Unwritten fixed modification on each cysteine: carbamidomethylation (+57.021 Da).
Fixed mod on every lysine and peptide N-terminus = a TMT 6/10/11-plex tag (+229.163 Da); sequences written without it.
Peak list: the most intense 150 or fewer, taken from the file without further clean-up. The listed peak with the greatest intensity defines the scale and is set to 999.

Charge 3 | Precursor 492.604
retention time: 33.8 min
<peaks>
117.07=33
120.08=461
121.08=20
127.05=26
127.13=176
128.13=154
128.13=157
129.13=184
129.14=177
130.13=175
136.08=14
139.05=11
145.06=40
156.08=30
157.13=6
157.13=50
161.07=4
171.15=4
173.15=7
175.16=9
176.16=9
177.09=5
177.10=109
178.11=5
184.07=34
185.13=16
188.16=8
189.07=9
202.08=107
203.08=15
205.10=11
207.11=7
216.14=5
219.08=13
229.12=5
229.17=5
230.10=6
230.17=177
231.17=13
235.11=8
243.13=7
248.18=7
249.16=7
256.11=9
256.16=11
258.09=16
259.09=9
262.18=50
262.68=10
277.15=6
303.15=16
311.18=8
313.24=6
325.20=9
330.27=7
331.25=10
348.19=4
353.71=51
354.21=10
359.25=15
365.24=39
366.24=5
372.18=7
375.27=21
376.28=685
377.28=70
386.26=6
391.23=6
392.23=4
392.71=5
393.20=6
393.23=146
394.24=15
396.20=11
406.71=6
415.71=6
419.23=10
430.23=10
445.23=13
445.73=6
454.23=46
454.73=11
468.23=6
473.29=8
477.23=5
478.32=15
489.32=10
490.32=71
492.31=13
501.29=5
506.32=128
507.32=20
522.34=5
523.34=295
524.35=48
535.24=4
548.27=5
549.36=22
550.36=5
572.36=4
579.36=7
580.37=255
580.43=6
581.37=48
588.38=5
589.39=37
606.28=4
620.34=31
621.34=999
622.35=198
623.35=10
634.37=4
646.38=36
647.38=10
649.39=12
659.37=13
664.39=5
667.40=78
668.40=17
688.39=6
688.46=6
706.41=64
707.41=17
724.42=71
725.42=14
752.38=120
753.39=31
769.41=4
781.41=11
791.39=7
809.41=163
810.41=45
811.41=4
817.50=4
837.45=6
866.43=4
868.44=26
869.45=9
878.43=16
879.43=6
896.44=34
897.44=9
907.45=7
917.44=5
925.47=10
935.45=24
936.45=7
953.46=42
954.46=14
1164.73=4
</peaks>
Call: YLDMGSGFK
Certainty: firm
Modified residues: only the fixed ones; Chemical formula: C62[13C]8H108N12[15N]2O18S; Calculated monoisotopic mass: 1474.7896 Da; Share of listed intensity explained: 86%; Cleavages seen: 8 of 8; Neutral mass: 1474.790 Da
Fragment assignments:
  117.07 internal GS-CO
  120.08 F immonium
  121.08 F immonium 13C
  127.05 internal GS-H2O
  127.13 reporter ion
  128.13 reporter ion
  128.13 reporter ion
  129.13 reporter ion
  129.14 reporter ion
  130.13 reporter ion
  136.08 Y immonium
  145.06 internal GS
  161.07 internal MG-CO
  177.10 internal GF-CO
  178.11 internal GF-CO 13C
  189.07 internal MG
  205.10 internal GF
  229.12 internal LD
  230.17 whole tag
  231.17 whole tag 13C
  262.18 y2++
  262.68 y2++ 13C
  325.20 y4-H2O++
  353.71 y5-H2O++
  354.21 y5-H2O++ 13C
  359.25 y1-NH3
  365.24 a1
  366.24 a1 13C
  376.28 y1
  377.28 y1 13C
  393.23 b1
  394.24 b1 13C
  419.23 y6-H2O++
  477.23 y7-NH3++
  478.32 a2
  506.32 b2
  507.32 b2 13C
  523.34 y2
  524.35 y2 13C
  580.37 y3
  581.37 y3 13C
  621.34 b3
  622.35 b3 13C
  623.35 b3 13C2
  649.39 y4-H2O
  667.40 y4
  668.40 y4 13C
  706.41 y5-H2O
  707.41 y5-H2O 13C
  724.42 y5
  725.42 y5 13C
  752.38 b4
  753.39 b4 13C
  781.41 a5
  791.39 b5-H2O
  809.41 b5
  810.41 b5 13C
  811.41 b5 13C2
  837.45 y6-H2O
  868.44 a6
  869.45 a6 13C
  878.43 b6-H2O
  879.43 b6-H2O 13C
  896.44 b6
  897.44 b6 13C
  925.47 a7
  935.45 b7-H2O
  936.45 b7-H2O 13C
  953.46 b7
  954.46 b7 13C

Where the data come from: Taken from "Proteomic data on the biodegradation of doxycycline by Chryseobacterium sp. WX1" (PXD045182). Species: Chryseobacterium sp. P567. Experimental condition: strain: WX1; material: cells; time: 24 h; medium: doxycycline degradation medium. Proteolysis: trypsin. Precursors were fragmented using HCD; instrument: Orbitrap Exploris 480.